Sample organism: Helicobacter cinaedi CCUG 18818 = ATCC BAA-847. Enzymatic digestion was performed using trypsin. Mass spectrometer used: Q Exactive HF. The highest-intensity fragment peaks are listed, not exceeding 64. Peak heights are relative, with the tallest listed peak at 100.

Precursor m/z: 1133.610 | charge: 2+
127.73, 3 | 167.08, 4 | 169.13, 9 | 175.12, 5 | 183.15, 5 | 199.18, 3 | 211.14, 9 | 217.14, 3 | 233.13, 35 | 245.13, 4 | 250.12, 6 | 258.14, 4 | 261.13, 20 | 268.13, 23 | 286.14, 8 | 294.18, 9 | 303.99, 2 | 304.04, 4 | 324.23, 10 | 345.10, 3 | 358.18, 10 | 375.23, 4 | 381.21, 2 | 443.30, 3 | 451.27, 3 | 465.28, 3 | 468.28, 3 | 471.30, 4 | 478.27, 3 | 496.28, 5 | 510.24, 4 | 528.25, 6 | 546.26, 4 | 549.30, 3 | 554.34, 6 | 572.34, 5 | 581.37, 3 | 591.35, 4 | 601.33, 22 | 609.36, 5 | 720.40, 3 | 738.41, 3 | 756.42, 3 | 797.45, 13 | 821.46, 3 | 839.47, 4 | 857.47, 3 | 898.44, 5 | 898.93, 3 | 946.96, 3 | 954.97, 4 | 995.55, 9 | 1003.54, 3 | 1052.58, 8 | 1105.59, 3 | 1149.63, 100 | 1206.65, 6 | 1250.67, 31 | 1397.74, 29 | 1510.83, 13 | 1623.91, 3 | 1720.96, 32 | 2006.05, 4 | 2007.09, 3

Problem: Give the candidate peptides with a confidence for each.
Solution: M(ox)LPSTPLLFTPGPTPVPESLR
Probability correct: 0.99

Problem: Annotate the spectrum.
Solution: 175.12 is y1, 183.15 is internal-LP-CO, 211.14 is internal-LP, 233.13 is a2, 261.13 is b2, 268.13 is internal-PST-H2O, 286.14 is internal-PST, 294.18 is b3-CH4SO, 324.23 is internal-PLL, 358.18 is b3, 375.23 is y3, 381.21 is b4-CH4SO, 496.28 is internal-PSTPL, 528.25 is b5-H2O, 546.26 is b5, 572.34 is internal-PLLFT, 601.33 is y5, 609.36 is internal-PSTPLL, 797.45 is y7, 995.55 is y9, 1003.54 is y19²⁺, 1052.58 is y10, 1149.63 is y11, 1250.67 is y12, 1397.74 is y13, 1510.83 is y14, 1623.91 is y15, 1720.96 is y16